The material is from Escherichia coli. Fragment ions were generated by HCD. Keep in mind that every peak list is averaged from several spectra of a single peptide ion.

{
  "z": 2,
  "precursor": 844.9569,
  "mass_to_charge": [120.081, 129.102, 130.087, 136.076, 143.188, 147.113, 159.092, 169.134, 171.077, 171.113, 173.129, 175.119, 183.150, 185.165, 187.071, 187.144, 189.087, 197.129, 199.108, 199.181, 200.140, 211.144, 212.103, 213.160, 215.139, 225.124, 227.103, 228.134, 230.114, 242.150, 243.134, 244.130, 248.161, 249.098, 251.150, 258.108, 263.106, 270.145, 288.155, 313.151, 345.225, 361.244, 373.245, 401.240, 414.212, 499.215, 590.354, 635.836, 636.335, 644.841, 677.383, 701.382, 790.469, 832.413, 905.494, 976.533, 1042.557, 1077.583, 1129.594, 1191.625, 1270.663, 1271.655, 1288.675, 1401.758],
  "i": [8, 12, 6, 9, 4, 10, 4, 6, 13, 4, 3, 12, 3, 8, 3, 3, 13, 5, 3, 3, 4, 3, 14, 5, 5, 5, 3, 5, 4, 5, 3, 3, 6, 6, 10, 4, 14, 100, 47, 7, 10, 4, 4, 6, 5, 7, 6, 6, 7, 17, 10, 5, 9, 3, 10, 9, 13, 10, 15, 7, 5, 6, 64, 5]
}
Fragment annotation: y1-H2O at 129.102, y1-NH3 at 130.087, y1 at 147.113, b2-H2O at 171.077, int LP-CO at 183.150, int VL-CO at 185.165, int AD at 187.071, int LT-CO at 187.144, b2 at 189.087, int LT-H2O at 197.129, int LP at 211.144, int PN at 212.103, int VL at 213.160, int LT at 215.139, int TQ at 230.114, int QL at 242.150, y2 at 248.161, b3-H2O at 270.145, b3 at 288.155, int PNT at 313.151, y3 at 361.244, a4 at 373.245, b4 at 401.240, int PNTAD at 499.215, y5 at 590.354, y12-H2O++ at 635.836, y12-H2O++ iso1 at 636.335, y12++ at 644.841, y6 at 677.383, y13++ at 701.382, y7 at 790.469, y8 at 905.494, y9 at 976.533, y10 at 1077.583, y11 at 1191.625, y12-H2O at 1270.663, y12-NH3 at 1271.655, y12 at 1288.675, y13 at 1401.758
Sequence: STVLPNTADLSTQLTK
Confidence: 99%
Modified residues: none; Formula: C72H125N19O27; Backbone bonds with an ion: 13 of 15; Organism: Escherichia coli